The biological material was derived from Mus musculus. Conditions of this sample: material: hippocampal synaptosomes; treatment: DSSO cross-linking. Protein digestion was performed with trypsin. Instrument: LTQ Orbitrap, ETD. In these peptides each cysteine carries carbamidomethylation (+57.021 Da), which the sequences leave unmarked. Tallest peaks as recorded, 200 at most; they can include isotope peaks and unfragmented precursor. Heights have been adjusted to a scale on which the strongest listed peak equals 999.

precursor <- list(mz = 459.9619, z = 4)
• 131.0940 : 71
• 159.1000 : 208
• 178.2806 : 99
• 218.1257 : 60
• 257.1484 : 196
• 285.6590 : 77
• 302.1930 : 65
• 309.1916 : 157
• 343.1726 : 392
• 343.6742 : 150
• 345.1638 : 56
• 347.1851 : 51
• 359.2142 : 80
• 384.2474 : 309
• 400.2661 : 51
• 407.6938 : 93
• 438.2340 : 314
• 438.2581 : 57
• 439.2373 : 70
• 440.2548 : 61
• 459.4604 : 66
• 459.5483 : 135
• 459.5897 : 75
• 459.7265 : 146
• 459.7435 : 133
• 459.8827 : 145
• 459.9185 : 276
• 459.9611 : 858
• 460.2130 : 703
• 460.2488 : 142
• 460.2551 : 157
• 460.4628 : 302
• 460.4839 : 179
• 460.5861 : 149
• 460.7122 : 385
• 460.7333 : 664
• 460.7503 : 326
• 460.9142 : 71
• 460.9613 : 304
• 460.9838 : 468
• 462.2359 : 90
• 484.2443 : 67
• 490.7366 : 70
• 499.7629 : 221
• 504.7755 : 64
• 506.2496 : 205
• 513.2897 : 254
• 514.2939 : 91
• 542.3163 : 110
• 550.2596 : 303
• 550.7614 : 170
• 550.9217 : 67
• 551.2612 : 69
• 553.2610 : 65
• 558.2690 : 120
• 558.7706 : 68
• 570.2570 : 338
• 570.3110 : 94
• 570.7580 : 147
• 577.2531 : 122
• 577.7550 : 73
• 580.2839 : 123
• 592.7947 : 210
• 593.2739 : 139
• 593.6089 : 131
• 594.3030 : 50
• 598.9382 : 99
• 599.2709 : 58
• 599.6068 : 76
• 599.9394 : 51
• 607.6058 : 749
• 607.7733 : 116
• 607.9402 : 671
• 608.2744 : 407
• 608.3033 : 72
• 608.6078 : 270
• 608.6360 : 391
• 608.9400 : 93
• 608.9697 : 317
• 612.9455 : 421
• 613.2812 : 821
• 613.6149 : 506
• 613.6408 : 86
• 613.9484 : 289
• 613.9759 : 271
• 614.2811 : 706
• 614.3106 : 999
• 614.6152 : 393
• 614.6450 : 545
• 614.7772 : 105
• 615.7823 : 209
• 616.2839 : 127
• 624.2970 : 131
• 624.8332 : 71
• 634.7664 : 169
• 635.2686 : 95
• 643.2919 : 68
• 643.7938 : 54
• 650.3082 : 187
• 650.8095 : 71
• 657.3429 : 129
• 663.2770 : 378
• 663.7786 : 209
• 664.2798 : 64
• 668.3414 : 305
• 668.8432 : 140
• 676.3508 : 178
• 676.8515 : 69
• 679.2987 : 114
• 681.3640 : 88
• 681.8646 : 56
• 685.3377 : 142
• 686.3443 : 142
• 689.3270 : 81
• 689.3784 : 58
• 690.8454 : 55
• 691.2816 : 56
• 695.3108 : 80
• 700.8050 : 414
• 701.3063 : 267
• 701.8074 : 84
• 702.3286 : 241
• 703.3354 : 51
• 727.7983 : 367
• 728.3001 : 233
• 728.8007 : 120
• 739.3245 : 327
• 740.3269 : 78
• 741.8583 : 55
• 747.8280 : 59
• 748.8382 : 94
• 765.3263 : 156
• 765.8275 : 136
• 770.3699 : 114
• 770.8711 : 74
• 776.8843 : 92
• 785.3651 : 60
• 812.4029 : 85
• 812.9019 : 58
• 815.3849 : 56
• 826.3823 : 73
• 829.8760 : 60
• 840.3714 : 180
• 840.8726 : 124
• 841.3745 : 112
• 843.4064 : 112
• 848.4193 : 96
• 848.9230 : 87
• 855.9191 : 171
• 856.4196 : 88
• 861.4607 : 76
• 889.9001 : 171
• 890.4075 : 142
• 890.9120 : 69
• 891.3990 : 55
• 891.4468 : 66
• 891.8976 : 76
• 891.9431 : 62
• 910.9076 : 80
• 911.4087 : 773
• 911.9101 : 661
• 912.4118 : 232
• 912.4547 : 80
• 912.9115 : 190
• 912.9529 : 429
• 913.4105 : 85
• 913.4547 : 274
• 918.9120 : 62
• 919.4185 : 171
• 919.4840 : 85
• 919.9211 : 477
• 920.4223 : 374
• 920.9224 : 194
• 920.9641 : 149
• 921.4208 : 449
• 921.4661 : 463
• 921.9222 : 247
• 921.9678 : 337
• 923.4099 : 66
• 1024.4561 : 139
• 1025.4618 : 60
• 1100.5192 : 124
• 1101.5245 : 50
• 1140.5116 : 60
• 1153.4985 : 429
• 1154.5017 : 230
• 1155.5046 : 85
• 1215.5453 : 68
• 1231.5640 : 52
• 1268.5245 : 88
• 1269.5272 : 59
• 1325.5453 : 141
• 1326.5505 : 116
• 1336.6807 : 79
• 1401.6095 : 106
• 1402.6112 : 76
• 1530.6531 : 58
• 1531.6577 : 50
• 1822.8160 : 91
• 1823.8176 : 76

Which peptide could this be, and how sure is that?
YKEDADSPTEDGEKPR [0.99]

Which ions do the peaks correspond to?
400.2661 y3, 159.1000 z1, 384.2474 z3, 513.2897 z4, 257.1484 z4(2+), 570.3110 z5, 285.6590 z5(2+), 685.3377 z6, 343.1726 z6(2+), 407.6938 z7(2+), 550.2596 z10(2+), 643.2919 z12(2+), 700.8050 z13(2+), 765.3263 z14(2+), 309.1916 c2, 438.2340 c3, 553.2610 c4, 624.2970 c5, 739.3245 c6, 923.4099 c8, 1024.4561 c9, 1153.4985 c10, 577.2531 c10(2+), 1268.5245 c11, 634.7664 c11(2+), 1325.5453 c12, 663.2770 c12(2+), 727.7983 c13(2+), 840.3714 c15(2+), 514.2939 z4+H, 686.3443 z6+H, 815.3849 z7+H, 1100.5192 z10+H, 1215.5453 z11+H, 1401.6095 z13+H, 1530.6531 z14+H, 459.9611 parent(4+), 612.9455 parent(3+), 918.9120 parent(2+), 343.6742 z6(2+)+i, 439.2373 c3+i, 460.2130 parent(4+)+i, 460.4628 parent(4+)+2i, 460.7122 parent(4+)+3i, 550.7614 z10(2+)+i, 551.2612 z10(2+)+2i, 577.7550 c10(2+)+i, 613.2812 parent(3+)+i, 613.6149 parent(3+)+2i, 613.9484 parent(3+)+3i, 635.2686 c11(2+)+i, 643.7938 z12(2+)+i, 663.7786 c12(2+)+i, 664.2798 c12(2+)+2i, 701.3063 z13(2+)+i, 701.8074 z13(2+)+2i, 728.3001 c13(2+)+i, 728.8007 c13(2+)+2i, 740.3269 c6+i, 765.8275 z14(2+)+i, 840.8726 c15(2+)+i, 841.3745 c15(2+)+2i, 1025.4618 c9+i, 1101.5245 z10+H+i, 1154.5017 c10+i, 1155.5046 c10+2i, 1269.5272 c11+i, 1326.5505 c12+i, 1402.6112 z13+H+i, 1531.6577 z14+H+i